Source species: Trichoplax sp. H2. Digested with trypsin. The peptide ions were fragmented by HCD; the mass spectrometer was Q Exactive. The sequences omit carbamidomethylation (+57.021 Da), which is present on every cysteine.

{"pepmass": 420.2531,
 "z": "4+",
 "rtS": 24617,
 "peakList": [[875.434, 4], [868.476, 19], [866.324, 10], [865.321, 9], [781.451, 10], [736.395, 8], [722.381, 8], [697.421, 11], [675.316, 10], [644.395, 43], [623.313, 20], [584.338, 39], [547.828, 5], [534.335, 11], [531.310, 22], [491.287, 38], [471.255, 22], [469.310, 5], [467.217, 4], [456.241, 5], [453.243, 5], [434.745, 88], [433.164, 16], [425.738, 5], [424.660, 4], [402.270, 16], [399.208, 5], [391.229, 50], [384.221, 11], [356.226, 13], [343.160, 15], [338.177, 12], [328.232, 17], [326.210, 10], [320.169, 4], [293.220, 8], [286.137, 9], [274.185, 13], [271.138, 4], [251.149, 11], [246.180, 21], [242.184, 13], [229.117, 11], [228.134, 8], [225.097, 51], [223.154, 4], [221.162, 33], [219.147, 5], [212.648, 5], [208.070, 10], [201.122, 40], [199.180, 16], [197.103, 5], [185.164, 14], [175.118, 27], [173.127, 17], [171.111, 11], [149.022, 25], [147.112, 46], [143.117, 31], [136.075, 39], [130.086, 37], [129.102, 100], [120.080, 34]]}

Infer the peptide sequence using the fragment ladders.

The 4+ precursor ion, m/z 420.2531, has neutral mass 1676.983 Da.

The y ladder begins at 19.018 (water plus a proton) and is read from the C-terminus:
y1 147.112: +128.094 = K
y2 246.180: +99.068 = V
y 402.270: +156.090 = maybe R, or G + V; order not shown
y 531.310: +129.040 = E
y 644.395: +113.085 = L/I
y 781.451: +137.056 = H
y 868.476: +87.025 = S
Subtracting the last y ion from MH+: 809.51 = a stretch that the mass alone does not identify

b series (read from the N-terminus; start 1.007, a proton):
b2 242.184: +241.177 = maybe K + L/I; order not shown
b 356.226: +114.042 = tentatively N, or G + G
b 469.310: +113.084 = L/I
b 584.338: +115.028 = D
b 697.421: +113.083 = L/I

From b 697.421, y 868.476 and the neutral mass: 113.10 = L/I

So far the sequence reads <241.177><114.042>LDLLSHLE<156.090>VK, with masses in place of the unread parts. Each L may be isoleucine.

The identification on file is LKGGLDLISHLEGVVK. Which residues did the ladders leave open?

241.177 Da is LK, whose residues add up to 241.179.
114.042 Da is GG, whose residues add up to 114.043.
156.090 Da is GV, whose residues add up to 156.090.
Its calculated mass is 1676.983 Da, and the precursor gives 1676.983.

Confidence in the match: 0.99
Fragment matches: 129.102: y1-H2O | 434.745: y8^2 | 225.097: int. SH | 391.229: y7^2 | 147.112: y1 | 644.395: y6 | 201.122: int. IS | 584.338: b6 | 491.287: y9^2 | 130.086: y1-NH3 | 143.117: int. GL-CO | 531.310: y5 | 246.180: y2 | 868.476: y8 | 173.127: y3^2 | 328.232: a4 | 402.270: y4 | 343.160: int. GGLD | 356.226: b4 | 242.184: b2 | 251.149: int. HL | 229.117: int. LD | 697.421: b7 | 171.111: int. GL | 781.451: y7 | 286.137: int. GLD | 228.134: int. GGL | 547.828: y10^2 | 425.738: y8-H2O^2 | 469.310: b5 | 197.103: int. SH-CO | 223.154: int. HL-CO